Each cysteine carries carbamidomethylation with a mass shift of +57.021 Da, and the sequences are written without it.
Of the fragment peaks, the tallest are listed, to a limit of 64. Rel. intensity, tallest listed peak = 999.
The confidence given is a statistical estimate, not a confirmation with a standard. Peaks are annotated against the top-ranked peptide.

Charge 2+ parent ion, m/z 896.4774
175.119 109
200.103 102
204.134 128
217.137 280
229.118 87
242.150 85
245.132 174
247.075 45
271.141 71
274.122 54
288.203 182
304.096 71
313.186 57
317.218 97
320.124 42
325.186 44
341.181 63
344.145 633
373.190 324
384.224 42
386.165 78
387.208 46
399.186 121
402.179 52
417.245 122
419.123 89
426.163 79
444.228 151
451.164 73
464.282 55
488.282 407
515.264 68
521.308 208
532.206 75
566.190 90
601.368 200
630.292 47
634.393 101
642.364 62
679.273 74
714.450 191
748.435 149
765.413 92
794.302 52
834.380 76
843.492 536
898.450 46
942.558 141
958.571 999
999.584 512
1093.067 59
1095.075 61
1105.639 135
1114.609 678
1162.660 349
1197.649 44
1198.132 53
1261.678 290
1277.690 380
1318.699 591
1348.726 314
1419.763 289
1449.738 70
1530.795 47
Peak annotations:
y2 +GK: 204.134
y3 +L: 317.218
y4 +F: 464.282
y5 +G: 521.308
y6 +L: 634.393
y7 +N: 748.435
y9 +PI: 958.571
y10 +F: 1105.639
y11 +G: 1162.660
y12 +D: 1277.690
y13 +A: 1348.726
y14 +A: 1419.763
b2 +ML: 245.132
b3 +Q: 373.190
b4 +A: 444.228
b5 +A: 515.264
b6 +D: 630.292
b8 +GF: 834.380
y15-NH3: 1530.795
y15-H2O++: 765.413
a2: 217.137
internal-QA: 200.103
internal-LQ: 242.150
internal-QAA: 271.141
internal-LQA: 313.186
internal-DGF: 320.124
internal-PIN: 325.186
internal-LQAA: 384.224
internal-QAAD: 386.165
internal-PINLGF: 642.364
Top hit: MLQAADGFPINLGFLGK, 99%
Chemical formula: C83H130N20O22S | Theoretical neutral mass: 1790.9389 Da | Error: +0.7 ppm | Measured neutral mass: 1790.940 Da | Order not fixed by the main ion series: M1-L2, P9-I10, G16-K17

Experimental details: Organism: Synechocystis sp. PCC 6803 substr. GT-S. The proteins underwent trypsin digestion. Tandem mass spectra were obtained on Q Exactive HF.